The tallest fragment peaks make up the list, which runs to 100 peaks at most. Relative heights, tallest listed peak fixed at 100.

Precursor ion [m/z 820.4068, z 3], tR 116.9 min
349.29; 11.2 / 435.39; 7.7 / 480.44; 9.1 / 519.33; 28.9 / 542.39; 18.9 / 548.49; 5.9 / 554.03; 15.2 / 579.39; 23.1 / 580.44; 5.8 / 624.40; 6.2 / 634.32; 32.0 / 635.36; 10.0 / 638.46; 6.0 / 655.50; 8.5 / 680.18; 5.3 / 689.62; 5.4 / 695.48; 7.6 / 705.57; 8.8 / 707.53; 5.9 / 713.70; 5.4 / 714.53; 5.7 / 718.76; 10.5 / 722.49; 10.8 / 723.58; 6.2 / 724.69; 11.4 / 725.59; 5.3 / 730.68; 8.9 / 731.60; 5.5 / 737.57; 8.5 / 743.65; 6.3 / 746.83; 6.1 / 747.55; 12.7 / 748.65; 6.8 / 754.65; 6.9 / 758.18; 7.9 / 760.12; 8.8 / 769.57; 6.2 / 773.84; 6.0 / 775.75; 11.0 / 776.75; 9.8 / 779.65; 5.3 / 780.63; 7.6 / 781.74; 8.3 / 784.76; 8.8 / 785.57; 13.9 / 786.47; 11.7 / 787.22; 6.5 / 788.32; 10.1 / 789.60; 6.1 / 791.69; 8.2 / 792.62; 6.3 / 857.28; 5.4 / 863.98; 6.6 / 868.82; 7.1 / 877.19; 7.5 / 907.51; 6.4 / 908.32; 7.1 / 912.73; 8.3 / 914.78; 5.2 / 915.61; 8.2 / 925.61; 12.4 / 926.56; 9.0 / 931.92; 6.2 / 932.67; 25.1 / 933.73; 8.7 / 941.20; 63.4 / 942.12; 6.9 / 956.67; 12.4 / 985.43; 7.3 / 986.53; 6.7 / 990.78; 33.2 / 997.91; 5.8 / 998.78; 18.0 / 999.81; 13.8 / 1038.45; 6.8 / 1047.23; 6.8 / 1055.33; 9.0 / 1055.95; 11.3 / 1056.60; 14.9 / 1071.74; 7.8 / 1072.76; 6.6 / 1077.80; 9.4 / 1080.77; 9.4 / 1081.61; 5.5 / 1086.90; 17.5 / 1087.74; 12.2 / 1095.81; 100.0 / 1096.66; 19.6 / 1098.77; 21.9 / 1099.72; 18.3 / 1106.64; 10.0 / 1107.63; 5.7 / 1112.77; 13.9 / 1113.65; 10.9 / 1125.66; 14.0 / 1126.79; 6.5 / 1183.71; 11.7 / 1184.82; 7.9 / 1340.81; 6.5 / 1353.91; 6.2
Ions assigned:
ion	m/z
y20++	1095.81
y17++	941.20
y18++	990.78
y6	634.32
y5	519.33
b6	579.39
y10++	554.03
y7	747.55
b20++	1055.95
y3 or b4-H2O	349.29
y10	1106.64
y6 isotope	635.36
b5	480.44
y16++	912.73
a8	695.48
y7 isotope	748.65
b6 isotope	580.44
y10 isotope	1107.63
Peptide: GLVPLVGSNNESWC(+71.04)QGLDGLSSR
Confidence in the match: 75%
Other contenders: other, probability 25%
Neutral mass: 2458.199 Da

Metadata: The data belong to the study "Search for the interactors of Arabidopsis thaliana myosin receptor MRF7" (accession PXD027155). Organism(s): Arabidopsis thaliana. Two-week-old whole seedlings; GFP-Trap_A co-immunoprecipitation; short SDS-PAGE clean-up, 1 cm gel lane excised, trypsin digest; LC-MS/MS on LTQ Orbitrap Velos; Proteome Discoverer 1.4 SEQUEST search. The sample: strain: Col-0; material: whole seedlings; genotype: overexpression of GFP-MRF7; treatment: GFP-Trap pull-down; time: 2 weeks; medium: half-strength MS agar; extract: GFP-Trap co-immunoprecipitate, in-gel trypsin digest. The protease used was trypsin. The instrument in this experiment was LTQ Orbitrap Velos; ions were fragmented by CID. The fragment scans are low resolution (about ±0.5 m/z).